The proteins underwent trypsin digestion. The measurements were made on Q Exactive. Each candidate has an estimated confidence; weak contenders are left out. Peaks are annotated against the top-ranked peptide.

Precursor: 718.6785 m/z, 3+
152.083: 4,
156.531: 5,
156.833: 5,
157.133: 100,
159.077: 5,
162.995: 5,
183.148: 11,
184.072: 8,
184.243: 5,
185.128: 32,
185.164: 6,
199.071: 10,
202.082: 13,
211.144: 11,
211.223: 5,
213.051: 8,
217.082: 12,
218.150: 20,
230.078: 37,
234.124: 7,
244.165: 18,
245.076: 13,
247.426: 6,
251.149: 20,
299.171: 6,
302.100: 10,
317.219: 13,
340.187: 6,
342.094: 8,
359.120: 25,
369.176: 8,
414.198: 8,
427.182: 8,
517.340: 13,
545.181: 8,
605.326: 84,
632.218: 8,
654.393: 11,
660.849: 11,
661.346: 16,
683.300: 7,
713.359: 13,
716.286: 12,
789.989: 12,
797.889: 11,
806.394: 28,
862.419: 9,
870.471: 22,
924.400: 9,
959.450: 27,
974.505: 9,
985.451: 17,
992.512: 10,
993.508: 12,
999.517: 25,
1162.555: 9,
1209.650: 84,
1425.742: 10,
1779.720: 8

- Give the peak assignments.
  218.150: y2 +AK, 317.219: y3 +V, 517.340: y5 +SI, 654.393: y6 +H, 870.471: y8 +SE, 999.517: y9 +E, 1209.650: y11 +PL, 605.326: y11++, 1425.742: y13 +SE, 713.359: y13++, 806.394: y15++ +GE, 985.451: y18++ +NDE, 185.128: b2 +AI, 299.171: b3 +N, 414.198: b4 +D, 660.849: y12-H2O++, 661.346: y12-NH3++, 797.889: y15-NH3++, 157.133: a2, 183.148: int PL-CO, 199.071: int ES-H2O, 202.082: int ND-CO, 211.144: int PL, 217.082: int ES, 230.078: int ND, 245.076: int DE, 302.100: int DEG, 340.187: int EPL, 359.120: int NDE

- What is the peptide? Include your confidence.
  #1 AINDEGESEPLESEHSIVAK, 99%

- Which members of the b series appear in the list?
  b2, b3 and b4.

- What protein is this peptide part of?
  LOW QUALITY PROTEIN: twitchin-like (LOC103512392, A0A3Q0IZK0), residues 4347 to 4366.

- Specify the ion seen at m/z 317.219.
  Ion y3 is the peak at m/z 317.219: the last 3 residues (VAK), charge 1+.